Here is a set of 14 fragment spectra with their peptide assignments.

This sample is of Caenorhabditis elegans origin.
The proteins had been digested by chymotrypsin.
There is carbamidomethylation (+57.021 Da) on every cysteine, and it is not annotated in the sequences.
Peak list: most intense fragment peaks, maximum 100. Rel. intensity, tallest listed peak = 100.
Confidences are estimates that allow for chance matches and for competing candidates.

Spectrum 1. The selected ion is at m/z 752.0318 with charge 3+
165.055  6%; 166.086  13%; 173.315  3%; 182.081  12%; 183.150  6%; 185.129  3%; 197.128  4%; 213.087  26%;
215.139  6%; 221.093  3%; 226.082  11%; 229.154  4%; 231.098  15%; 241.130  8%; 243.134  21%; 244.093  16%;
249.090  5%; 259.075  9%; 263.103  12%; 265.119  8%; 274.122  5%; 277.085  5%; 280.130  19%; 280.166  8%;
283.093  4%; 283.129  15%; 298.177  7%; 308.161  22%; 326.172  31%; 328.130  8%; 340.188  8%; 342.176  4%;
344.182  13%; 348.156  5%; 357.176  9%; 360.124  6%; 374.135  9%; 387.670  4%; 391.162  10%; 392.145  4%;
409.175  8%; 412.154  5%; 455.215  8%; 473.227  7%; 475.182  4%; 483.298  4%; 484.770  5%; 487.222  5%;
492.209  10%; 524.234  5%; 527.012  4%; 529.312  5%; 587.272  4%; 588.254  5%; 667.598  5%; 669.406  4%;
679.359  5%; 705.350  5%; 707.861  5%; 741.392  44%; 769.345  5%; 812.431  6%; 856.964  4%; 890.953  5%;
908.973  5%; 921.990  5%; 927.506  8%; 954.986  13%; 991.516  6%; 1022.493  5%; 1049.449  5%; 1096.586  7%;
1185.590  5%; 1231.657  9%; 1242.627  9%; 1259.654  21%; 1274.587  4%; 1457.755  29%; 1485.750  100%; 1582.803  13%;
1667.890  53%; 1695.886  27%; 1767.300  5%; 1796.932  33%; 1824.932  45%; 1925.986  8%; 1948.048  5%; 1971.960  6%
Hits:
1. TRTVAPDARQYPEPIEM[Oxidation]TY (0.99)
Precursor error: -0.0 ppm
Order taken from the database: T1-A5, P6-D7, P12-E13
Labelled peaks: y1+ 182.081; y2+ 283.129; y6+ 769.345; b5+ 529.312; b7+ 741.392; b8+ 812.431; b9++ 484.770; b10+ 1096.586; b11+ 1259.654; b13+ 1485.750; b14+ 1582.803; b15+ 1695.886; b16+ 1824.932; b17+ 1971.960; y2-H2O+ 265.119; y3-H2O+ 412.154; y6-CH4SO+ 705.350; b2-NH3+ 241.130; b3-NH3+ 342.176; b11-NH3+ 1242.627; a11+ 1231.657; a13+ 1457.755; a15+ 1667.890; a16+ 1796.932; int EPI 340.188; int YPEP 487.222

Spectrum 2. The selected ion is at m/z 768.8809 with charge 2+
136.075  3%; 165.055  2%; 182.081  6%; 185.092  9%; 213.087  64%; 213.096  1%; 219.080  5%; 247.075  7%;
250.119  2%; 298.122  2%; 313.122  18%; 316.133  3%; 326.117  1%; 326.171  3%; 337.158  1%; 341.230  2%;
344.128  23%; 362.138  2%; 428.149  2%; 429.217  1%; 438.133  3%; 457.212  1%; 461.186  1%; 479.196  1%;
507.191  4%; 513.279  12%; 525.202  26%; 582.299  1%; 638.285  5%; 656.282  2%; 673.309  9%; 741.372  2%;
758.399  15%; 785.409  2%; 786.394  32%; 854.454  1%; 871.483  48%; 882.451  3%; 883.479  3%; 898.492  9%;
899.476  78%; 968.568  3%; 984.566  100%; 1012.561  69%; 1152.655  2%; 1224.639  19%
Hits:
1. LARGDCLIIPDMY (0.99)
Precursor error: -0.2 ppm
Order taken from the database: L1-R3, G4-D5
Labelled peaks: y1+ 182.081; y2+ 313.122; y3+ 428.149; y4+ 525.202; y5+ 638.285; b3+ 341.230; b5+ 513.279; b6+ 673.309; b6++ 337.158; b7+ 786.394; b8+ 899.476; b9+ 1012.561; b11+ 1224.639; y4-H2O+ 507.191; b6-NH3+ 656.282; b8-NH3+ 882.451; a7+ 758.399; a8+ 871.483; a9+ 984.566; int PD-CO 185.092; int PD 213.087; int DM-CO 219.080; int DM 247.075; int IPD 326.171; int PDM 344.128; int IPDM 457.212; imm. Y 136.075

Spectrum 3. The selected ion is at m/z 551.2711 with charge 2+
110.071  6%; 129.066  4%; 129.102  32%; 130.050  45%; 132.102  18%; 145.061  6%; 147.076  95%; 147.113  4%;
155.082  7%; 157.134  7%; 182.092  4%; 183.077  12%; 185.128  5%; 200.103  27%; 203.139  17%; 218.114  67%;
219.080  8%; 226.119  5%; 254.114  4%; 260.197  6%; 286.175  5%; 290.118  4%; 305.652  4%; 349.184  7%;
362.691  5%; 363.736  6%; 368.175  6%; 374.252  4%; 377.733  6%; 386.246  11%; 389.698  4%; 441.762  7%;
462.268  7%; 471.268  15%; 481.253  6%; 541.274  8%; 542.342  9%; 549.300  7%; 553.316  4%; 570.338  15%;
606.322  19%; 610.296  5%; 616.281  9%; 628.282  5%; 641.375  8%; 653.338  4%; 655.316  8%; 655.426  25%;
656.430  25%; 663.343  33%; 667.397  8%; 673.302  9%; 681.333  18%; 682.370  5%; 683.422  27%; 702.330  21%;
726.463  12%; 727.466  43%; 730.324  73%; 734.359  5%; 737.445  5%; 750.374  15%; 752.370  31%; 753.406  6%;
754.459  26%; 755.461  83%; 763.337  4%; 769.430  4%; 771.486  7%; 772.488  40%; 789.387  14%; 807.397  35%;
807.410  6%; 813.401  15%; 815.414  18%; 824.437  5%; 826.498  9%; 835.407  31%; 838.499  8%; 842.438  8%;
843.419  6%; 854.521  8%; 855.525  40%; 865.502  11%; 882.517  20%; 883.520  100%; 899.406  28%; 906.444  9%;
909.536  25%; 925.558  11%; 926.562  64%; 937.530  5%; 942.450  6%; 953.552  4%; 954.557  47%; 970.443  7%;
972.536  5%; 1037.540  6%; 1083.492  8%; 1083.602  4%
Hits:
1. KNTHEAAM[Oxidation]AL (0.90)
Precursor error: -0.7 ppm
Order taken from the database: K1-H4
Labelled peaks: y1+ 132.102; y2+ 203.139; b4+ 481.253; b5+ 610.296; b5++ 305.652; b6+ 681.333; b7+ 752.370; b8+ 899.406; b9+ 970.443; y2-H2O+ 185.128; y3-CH4SO+ 286.175; b2-NH3+ 226.119; b7-H2O+ 734.359; b7-NH3++ 368.175; b8-CH4SO+ 835.407; b9-CH4SO+ 906.444; a6+ 653.338; a9+ 942.450; imm. H 110.071

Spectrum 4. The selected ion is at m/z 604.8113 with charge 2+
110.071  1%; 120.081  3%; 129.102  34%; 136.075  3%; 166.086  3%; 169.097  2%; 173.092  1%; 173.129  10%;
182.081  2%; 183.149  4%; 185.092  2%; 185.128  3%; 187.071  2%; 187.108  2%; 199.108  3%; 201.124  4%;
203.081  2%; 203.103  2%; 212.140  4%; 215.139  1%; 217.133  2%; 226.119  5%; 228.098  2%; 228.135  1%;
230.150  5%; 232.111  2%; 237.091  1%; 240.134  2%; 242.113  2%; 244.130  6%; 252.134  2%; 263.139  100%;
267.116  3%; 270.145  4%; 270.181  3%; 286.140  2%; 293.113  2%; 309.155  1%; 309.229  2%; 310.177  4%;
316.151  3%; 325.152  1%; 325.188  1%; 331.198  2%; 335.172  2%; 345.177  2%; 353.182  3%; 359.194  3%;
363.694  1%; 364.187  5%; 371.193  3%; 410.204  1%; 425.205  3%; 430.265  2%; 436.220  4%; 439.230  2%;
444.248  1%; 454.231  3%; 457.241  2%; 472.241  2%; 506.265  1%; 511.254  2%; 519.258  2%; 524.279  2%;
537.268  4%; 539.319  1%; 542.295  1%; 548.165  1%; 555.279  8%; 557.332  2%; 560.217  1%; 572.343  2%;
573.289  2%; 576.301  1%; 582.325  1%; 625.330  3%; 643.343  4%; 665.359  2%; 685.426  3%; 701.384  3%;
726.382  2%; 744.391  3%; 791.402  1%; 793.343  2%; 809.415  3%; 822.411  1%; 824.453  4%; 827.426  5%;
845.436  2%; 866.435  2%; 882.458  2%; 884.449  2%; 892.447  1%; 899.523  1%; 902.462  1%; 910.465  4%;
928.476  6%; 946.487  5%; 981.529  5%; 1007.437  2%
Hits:
1. GSTKPATTTTPF (0.99)
Precursor error: -0.3 ppm
Order taken from the database: S2-A6
Labelled peaks: y1+ 166.086; y2+ 263.139; y3+ 364.187; y11++ 576.301; b6+ 542.295; b7+ 643.343; b8+ 744.391; b9+ 845.436; b10+ 946.487; b3-H2O+ 228.098; b5-NH3+ 454.231; b6-H2O+ 524.279; b7-H2O+ 625.330; b8-H2O+ 726.382; b8-H2O++ 363.694; b9-H2O+ 827.426; b10-H2O+ 928.476; int PAT-H2O 252.134; int PAT 270.145; int PATT 371.193; int PATTT 472.241; int PATTTT 573.289; imm. F 120.081

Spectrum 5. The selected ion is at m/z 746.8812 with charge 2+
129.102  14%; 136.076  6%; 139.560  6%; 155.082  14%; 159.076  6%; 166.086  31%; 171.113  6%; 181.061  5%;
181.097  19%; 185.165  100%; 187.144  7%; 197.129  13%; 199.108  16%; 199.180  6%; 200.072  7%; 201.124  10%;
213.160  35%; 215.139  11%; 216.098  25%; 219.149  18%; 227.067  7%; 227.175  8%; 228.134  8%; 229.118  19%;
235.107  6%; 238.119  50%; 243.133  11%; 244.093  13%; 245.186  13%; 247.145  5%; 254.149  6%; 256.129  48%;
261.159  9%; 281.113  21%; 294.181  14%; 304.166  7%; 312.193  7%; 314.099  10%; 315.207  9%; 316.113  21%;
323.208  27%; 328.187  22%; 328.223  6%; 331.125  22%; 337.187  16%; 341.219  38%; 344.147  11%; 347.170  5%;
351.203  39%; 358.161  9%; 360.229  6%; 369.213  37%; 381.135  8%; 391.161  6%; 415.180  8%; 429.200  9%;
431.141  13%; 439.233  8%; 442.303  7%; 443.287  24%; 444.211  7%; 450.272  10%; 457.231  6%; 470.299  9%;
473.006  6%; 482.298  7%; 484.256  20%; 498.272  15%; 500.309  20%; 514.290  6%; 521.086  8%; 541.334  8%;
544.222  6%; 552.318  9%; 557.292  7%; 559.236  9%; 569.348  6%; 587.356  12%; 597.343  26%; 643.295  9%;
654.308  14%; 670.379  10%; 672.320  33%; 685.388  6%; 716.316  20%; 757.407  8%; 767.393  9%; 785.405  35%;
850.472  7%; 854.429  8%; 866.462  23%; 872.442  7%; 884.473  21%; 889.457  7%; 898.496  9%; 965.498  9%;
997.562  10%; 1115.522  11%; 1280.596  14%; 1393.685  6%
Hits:
1. VLDEADKLLSQDF (0.99)
Precursor error: +1.4 ppm
Order taken from the database: K7-L8, S10-Q11
Labelled peaks: y1+ 166.086; y2+ 281.113; y7+ 850.472; y8+ 965.498; y11+ 1280.596; y12+ 1393.685; b2+ 213.160; b3+ 328.187; b4+ 457.231; b6+ 643.295; b8+ 884.473; b9+ 997.562; y3-H2O+ 391.161; b8-H2O+ 866.462; a2+ 185.165; int DEA 316.113; int SQD 331.125; int LDE 358.161; int LDEA 429.200; int DEAD 431.141; int KLLS 442.303; int EADK 444.211; int DKLL 470.299

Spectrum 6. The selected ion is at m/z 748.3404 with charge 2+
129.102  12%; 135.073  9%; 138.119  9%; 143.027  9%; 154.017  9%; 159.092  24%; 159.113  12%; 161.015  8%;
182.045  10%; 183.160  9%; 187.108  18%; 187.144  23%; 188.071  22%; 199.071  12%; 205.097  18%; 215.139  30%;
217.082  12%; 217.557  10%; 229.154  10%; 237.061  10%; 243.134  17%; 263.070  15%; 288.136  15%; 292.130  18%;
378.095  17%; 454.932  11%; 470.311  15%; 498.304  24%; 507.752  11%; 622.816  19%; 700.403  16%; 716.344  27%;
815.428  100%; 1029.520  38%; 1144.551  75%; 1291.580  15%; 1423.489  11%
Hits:
1. RDLLTTDVDDM[Oxidation]W (0.99)
Precursor error: +0.1 ppm
Order taken from the database: R1-L4, V8-D9
Labelled peaks: y1+ 205.097; b4+ 498.304; b6+ 700.403; b7+ 815.428; b9+ 1029.520; b10+ 1144.551; b11+ 1291.580; y2-CH4SO+ 288.136; a4+ 470.311; prec-CH4SO++ 716.344; int LT-CO 187.144; int TD-H2O 199.071; int LT 215.139; int TD 217.082; int DM[Oxidation] 263.070; int DDM[Oxidation] 378.095; imm. W 159.092

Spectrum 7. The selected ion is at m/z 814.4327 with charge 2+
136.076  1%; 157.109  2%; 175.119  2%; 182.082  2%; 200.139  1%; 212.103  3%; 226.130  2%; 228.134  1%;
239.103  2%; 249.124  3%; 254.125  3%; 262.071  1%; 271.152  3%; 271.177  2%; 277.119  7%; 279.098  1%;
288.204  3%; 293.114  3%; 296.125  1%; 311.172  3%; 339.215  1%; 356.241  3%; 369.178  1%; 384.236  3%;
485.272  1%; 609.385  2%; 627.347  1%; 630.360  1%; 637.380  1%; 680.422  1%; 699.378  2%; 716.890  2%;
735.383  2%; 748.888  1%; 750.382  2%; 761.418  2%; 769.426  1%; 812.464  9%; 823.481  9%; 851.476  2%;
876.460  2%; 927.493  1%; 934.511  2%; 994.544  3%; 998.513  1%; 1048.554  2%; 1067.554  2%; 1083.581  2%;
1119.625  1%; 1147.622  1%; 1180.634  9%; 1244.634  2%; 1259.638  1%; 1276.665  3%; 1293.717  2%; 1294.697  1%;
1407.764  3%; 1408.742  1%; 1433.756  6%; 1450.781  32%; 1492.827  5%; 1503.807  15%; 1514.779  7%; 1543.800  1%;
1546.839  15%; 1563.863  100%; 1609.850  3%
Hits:
1. RNIPGVDVM[Oxidation]NVERL (0.90)
Precursor error: -0.2 ppm
Order taken from the database: R1-N2, P4-V6, N10-E12
Labelled peaks: y2+ 288.204; y5+ 630.360; y7+ 876.460; y11+ 1244.634; b2+ 271.152; b3+ 384.236; b6+ 637.380; b8+ 851.476; b9+ 998.513; b13++ 748.888; y2-NH3+ 271.177; y7-CH4SO+ 812.464; y8-CH4SO+ 927.493; y10-CH4SO+ 1083.581; y11-CH4SO+ 1180.634; y12-CH4SO+ 1293.717; y13-CH4SO+ 1407.764; b2-NH3+ 254.125; b7-NH3+ 735.383; b9-CH4SO+ 934.511; b10-CH4SO+ 1048.554; b11-CH4SO+ 1147.622; b12-CH4SO+ 1276.665; a3+ 356.241; a6+ 609.385; a8+ 823.481

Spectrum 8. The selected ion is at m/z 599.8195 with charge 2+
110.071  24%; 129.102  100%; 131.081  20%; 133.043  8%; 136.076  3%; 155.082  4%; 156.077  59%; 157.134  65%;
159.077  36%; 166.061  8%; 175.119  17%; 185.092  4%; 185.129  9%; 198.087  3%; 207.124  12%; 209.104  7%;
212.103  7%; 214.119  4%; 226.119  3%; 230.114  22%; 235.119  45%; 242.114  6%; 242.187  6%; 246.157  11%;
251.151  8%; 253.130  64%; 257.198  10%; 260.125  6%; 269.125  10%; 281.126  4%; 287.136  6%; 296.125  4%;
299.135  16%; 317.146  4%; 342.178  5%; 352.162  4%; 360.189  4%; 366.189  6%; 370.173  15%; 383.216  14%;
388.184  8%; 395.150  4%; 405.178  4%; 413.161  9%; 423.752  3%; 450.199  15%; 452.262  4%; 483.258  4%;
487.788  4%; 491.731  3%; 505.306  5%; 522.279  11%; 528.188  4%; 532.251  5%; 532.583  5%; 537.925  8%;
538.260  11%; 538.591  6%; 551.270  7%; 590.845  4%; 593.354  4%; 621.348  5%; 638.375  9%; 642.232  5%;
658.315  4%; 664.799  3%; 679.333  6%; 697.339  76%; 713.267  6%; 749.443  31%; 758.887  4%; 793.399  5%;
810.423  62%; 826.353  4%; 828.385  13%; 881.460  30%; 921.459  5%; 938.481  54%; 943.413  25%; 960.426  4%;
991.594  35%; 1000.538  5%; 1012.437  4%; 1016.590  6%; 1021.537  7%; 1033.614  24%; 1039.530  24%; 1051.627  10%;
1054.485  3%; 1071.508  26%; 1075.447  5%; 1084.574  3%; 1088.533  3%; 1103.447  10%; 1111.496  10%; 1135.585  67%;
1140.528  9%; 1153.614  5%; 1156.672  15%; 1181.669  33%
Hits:
1. LHRDVKPGNY (0.90)
Precursor error: -0.8 ppm
Order taken from the database: L1-H2, R3-D4, N9-Y10
Labelled peaks: y2+ 296.125; y4+ 450.199; b2+ 251.151; b4+ 522.279; b5+ 621.348; b6+ 749.443; b7++ 423.752; b8++ 452.262; y7-NH3++ 388.184; b9-NH3+ 1000.538; a5+ 593.354; imm. H 110.071; imm. Y 136.076

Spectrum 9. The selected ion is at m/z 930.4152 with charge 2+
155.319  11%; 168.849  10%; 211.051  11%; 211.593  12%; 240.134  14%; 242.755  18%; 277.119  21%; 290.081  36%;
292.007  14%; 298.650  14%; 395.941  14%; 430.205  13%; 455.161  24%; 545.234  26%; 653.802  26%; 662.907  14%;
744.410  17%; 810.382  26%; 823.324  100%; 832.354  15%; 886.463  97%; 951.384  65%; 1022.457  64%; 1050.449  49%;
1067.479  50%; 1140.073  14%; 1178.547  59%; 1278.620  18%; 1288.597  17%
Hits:
1. SRADDYDQVKQVCEF (0.99)
Precursor error: +0.1 ppm
Order taken from the database: S1-D4, Y6-D7, C13-F15
Labelled peaks: y3+ 455.161; y6+ 810.382; b4+ 430.205; b5+ 545.234; b7+ 823.324; b8+ 951.384; b9+ 1050.449; b10+ 1178.547; b11++ 653.802; y2-H2O+ 277.119; b11-H2O+ 1288.597; a9+ 1022.457; int CE 290.081

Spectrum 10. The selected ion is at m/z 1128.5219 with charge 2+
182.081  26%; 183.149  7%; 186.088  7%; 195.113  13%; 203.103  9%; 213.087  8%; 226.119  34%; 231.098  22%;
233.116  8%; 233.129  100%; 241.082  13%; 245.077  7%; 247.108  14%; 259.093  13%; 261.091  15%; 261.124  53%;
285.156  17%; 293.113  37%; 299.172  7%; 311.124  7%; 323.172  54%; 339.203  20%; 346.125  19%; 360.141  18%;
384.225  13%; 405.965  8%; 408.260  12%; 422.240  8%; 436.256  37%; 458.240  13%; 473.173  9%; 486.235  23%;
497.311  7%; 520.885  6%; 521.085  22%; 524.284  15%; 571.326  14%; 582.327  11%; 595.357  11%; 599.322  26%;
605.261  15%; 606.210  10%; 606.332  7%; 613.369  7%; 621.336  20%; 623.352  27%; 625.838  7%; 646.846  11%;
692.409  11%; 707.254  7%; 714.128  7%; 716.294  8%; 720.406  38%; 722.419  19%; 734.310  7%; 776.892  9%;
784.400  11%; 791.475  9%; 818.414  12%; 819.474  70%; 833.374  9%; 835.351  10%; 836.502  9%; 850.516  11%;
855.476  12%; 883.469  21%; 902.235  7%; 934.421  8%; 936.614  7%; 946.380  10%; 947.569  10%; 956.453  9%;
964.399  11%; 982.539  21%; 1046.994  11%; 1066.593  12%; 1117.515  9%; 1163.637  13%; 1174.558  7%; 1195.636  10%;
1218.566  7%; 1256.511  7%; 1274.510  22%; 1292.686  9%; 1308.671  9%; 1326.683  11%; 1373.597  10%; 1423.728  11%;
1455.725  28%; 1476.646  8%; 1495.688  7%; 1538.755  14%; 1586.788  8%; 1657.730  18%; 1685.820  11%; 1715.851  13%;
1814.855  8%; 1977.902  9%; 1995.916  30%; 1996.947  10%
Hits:
1. YPPQIGQVVKTDEMETEEY (0.99)
Precursor error: -0.5 ppm
Order taken from the database: P3-Q4, G6-Q7, K10-M14, E15-E17
Labelled peaks: y1+ 182.081; y2+ 311.124; y10+ 1274.510; y14+ 1657.730; y17+ 1995.916; y18++ 1046.994; b2+ 261.124; b4+ 486.235; b5+ 599.322; b7+ 784.400; b8+ 883.469; b9+ 982.539; b14+ 1586.788; y2-H2O+ 293.113; y10-H2O+ 1256.511; y17-H2O+ 1977.902; a2+ 233.129; a4+ 458.240; a5+ 571.326; a8+ 855.476; int GQV 285.156; int QIG 299.172; int PPQ 323.172; int PQI 339.203; int TDE 346.125; int ETE 360.141; int GQVV 384.225; int PPQI 436.256; int PQIGQ 524.284; int PPQIGQ 621.336; int PQIGQV 623.352

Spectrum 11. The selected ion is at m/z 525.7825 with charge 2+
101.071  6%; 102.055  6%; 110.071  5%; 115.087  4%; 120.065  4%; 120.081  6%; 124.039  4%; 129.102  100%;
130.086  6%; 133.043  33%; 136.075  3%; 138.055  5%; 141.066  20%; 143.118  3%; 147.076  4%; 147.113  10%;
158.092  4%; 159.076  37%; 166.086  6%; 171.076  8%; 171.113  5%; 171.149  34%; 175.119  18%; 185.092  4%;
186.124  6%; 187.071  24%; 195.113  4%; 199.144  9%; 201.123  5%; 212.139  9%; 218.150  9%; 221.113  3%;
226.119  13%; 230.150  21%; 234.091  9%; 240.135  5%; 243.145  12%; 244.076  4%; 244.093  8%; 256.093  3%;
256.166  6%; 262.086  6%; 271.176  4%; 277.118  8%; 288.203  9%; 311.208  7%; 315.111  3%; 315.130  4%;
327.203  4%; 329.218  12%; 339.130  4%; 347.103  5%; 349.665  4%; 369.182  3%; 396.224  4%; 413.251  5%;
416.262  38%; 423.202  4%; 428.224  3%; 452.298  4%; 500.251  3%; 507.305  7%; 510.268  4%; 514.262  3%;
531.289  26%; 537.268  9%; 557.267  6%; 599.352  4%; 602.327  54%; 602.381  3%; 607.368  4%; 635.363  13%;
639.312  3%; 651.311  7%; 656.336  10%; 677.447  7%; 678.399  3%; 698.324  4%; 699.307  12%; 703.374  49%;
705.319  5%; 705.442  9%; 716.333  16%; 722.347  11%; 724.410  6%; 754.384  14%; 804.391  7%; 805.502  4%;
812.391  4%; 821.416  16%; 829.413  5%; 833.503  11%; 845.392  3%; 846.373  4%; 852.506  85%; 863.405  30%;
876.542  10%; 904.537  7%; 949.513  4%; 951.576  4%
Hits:
1. TKVANKNEF (0.90)
Precursor error: -0.1 ppm
Order taken from the database: K6-E8
Labelled peaks: y1+ 166.086; y4+ 537.268; y5+ 651.311; y6+ 722.347; y7+ 821.416; y8+ 949.513; b2+ 230.150; b3+ 329.218; y2-H2O+ 277.118; y6-NH3+ 705.319; y7-NH3+ 804.391; b2-H2O+ 212.139; b3-H2O+ 311.208; imm. E 102.055; imm. F 120.081

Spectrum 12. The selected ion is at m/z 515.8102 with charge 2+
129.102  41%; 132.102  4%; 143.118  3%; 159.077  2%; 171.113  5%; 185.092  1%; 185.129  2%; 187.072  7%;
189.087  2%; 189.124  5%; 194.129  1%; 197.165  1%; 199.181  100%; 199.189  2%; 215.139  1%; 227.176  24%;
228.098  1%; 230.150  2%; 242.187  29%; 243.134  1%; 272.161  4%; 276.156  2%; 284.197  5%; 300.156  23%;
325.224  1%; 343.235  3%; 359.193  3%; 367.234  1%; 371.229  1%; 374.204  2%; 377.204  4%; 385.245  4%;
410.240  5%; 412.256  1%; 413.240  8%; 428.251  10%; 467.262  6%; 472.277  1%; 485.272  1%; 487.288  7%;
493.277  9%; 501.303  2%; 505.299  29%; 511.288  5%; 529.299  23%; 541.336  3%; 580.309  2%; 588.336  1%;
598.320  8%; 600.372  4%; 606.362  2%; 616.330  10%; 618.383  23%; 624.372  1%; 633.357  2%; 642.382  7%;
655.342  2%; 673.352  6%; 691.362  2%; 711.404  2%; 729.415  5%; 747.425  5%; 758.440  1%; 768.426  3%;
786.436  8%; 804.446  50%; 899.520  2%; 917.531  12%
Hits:
1. ILGELKTSGL (0.99)
Precursor error: -1.1 ppm
Order taken from the database: none
Labelled peaks: y1+ 132.102; y2+ 189.124; y3+ 276.156; y4+ 377.204; y5+ 505.299; y6+ 618.383; y7+ 747.425; y8+ 804.446; y9+ 917.531; b2+ 227.176; b3+ 284.197; b4+ 413.240; b9+ 899.520; y2-H2O+ 171.113; y4-H2O+ 359.193; y5-H2O+ 487.288; y6-H2O+ 600.372; y7-H2O+ 729.415; y8-H2O+ 786.436; a2+ 199.181; a4+ 385.245; int GE-CO 159.077; int GE 187.072; int TS 189.087; int EL-CO 215.139; int KT 230.150; int LK 242.187; int EL 243.134; int LGE 300.156; int LKT-H2O 325.224; int LKT 343.235; int ELK 371.229; int KTSG 374.204; int GELK 428.251; int ELKT 472.277

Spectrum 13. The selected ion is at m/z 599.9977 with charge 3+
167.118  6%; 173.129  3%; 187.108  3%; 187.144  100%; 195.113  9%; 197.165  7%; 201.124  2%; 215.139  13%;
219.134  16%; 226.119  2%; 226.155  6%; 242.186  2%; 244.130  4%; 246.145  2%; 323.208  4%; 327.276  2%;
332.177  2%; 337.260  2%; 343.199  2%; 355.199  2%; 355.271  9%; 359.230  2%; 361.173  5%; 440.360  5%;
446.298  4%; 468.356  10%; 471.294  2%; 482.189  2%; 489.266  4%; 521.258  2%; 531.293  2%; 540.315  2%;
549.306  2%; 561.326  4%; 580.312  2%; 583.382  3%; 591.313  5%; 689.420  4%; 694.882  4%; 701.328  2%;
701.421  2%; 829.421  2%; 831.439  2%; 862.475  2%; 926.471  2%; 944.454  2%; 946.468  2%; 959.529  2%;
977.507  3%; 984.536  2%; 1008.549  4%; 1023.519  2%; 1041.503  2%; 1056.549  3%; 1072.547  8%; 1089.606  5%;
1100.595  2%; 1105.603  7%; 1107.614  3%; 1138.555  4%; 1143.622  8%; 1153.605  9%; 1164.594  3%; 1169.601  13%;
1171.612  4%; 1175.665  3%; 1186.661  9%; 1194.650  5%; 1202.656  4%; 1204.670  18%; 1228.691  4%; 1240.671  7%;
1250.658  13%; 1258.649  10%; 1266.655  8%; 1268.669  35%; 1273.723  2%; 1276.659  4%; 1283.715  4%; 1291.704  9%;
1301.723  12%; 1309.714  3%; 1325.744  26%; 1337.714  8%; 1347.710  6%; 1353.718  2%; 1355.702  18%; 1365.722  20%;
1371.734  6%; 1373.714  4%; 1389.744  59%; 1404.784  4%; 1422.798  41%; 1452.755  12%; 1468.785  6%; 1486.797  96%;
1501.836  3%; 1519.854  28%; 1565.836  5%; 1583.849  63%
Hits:
1. TIPPPKEQM[Oxidation]AKDKVSL (0.99)
Precursor error: +0.4 ppm
Order taken from the database: T1-I2, P5-K6, E7-A10, K13-V14, S15-L16
Labelled peaks: y2+ 219.134; y4+ 446.298; y5+ 561.326; y6+ 689.420; y10+ 1164.594; y12+ 1389.744; y13+ 1486.797; y14+ 1583.849; b2+ 215.139; y2-H2O+ 201.124; y10-CH4SO+ 1100.595; y11-CH4SO+ 1228.691; y12-CH4SO+ 1325.744; y12-H2O+ 1371.734; y13-CH4SO+ 1422.798; y13-H2O+ 1468.785; y14-CH4SO+ 1519.854; y14-H2O+ 1565.836; a2+ 187.144; int PP-CO 167.118; int VS 187.108; int PP 195.113; int PK 226.155; int KD 244.130; int PPK 323.208; int DKV 343.199; int PKE 355.199; int KDKV 471.294; int PPPKE 549.306; int PPKEQ 580.312; int PKEQM[Oxidation]A 701.328

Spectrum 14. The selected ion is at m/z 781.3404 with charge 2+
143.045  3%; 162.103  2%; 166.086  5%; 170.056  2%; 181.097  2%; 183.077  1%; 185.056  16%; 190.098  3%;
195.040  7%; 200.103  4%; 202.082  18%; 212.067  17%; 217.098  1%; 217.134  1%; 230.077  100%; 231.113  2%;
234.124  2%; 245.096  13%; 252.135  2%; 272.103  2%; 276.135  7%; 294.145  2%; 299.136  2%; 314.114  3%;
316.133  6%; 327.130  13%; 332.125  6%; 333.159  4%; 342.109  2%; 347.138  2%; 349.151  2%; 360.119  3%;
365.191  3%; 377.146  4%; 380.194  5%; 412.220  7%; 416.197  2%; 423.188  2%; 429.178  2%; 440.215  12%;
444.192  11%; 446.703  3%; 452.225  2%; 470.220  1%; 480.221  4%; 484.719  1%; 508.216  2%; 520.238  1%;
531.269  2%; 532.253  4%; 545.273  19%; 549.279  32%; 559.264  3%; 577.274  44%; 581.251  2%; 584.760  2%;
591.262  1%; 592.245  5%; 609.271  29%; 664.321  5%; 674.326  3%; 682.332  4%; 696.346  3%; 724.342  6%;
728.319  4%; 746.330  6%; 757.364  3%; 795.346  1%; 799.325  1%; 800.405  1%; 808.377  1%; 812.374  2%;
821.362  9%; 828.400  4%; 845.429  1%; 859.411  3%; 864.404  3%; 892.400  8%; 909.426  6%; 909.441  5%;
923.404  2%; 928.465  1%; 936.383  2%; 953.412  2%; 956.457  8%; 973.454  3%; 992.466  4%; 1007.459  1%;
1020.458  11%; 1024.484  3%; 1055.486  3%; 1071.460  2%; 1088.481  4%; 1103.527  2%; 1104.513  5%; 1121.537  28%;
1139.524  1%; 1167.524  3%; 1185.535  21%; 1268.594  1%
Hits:
1. DNFPDNLHPM[Oxidation]AQF (0.99)
Precursor error: -0.3 ppm
Order taken from the database: D1-N2, P9-A11
Labelled peaks: y1+ 166.086; y2+ 294.145; y5+ 609.271; y6+ 746.330; y7+ 859.411; y8+ 973.454; y9+ 1088.481; y10+ 1185.535; b2+ 230.077; b3+ 377.146; b8+ 953.412; y2-H2O+ 276.135; y5-CH4SO+ 545.273; y5-NH3+ 592.245; y6-CH4SO+ 682.332; y9-CH4SO+ 1024.484; y9-NH3+ 1071.460; y10-CH4SO+ 1121.537; y10-H2O+ 1167.524; y10-NH3++ 584.760; b2-H2O+ 212.067; b3-NH3+ 360.119; b7-NH3+ 799.325; b8-NH3+ 936.383; a2+ 202.082; a3+ 349.151; int PM[Oxidation]A 316.133; int PDN 327.130; int M[Oxidation]AQ 347.138; int NLH 365.191; int PDNL 440.215; int PM[Oxidation]AQ 444.192; int DNLH 480.221; int PDNLH 577.274; int PDNLHP 674.326